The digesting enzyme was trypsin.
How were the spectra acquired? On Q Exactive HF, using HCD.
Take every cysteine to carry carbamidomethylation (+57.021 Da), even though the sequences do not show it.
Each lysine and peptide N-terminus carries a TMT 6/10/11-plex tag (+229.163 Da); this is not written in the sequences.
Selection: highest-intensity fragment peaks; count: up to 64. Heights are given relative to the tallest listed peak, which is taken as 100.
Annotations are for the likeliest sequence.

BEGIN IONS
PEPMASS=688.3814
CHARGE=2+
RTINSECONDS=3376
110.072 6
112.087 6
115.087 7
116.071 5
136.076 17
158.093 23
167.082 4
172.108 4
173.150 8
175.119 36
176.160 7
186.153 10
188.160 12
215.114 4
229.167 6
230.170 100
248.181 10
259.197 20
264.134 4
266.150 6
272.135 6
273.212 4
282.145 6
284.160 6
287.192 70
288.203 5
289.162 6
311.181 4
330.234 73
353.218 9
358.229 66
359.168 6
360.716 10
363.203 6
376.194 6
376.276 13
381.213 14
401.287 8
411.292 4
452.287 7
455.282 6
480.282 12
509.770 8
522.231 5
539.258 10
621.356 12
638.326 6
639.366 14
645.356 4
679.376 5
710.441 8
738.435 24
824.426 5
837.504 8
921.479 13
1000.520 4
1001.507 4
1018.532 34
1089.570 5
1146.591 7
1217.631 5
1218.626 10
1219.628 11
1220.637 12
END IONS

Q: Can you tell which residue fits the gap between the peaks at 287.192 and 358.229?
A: The gap amounts to 71.037; the matching residue is alanine (A) at residue mass 71.037.

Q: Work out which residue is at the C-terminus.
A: Residue: arginine (R).

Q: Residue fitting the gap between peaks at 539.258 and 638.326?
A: They sit 99.068 apart, and that matches valine (V) (residue mass 99.068).

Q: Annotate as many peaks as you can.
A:
175.119: y1
289.162: y3
376.194: y4
539.258: y5
638.326: y6
824.426: y8
921.479: y9
1018.532: y10
509.770: y10^2
1089.570: y11
287.192: b1
358.229: b2
455.282: b3
639.366: b5
738.435: b6
837.504: b7
158.093: y1-NH3
215.114: y2-NH3
272.135: y3-NH3
359.168: y4-NH3
522.231: y5-NH3
1000.520: y10-H2O
1001.507: y10-NH3
621.356: b5-H2O
259.197: a1
330.234: a2
710.441: a6
679.376: precursor-H2O^2
264.134: int. PPS-H2O
266.150: int. APP
282.145: int. PPS
284.160: int. PSV
381.213: int. PPSV
480.282: int. PPSVV
112.087: Imm-R-NH3
136.076: Imm-Y
230.170: whole tag

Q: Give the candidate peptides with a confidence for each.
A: GAPPSVVYSGGR
How sure: 0.99

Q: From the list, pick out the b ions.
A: b1, b2, b3, b5, b6 and b7.

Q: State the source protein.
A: Aldehyde dehydrogenase (EMIHUDRAFT_349815, R1DXJ7), residues 341 to 352.

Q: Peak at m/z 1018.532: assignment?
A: That peak, m/z 1018.532, is y10: the last 10 residues (PPSVVYSGGR), charge 1+.

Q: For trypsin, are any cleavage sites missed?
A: No missed cleavages.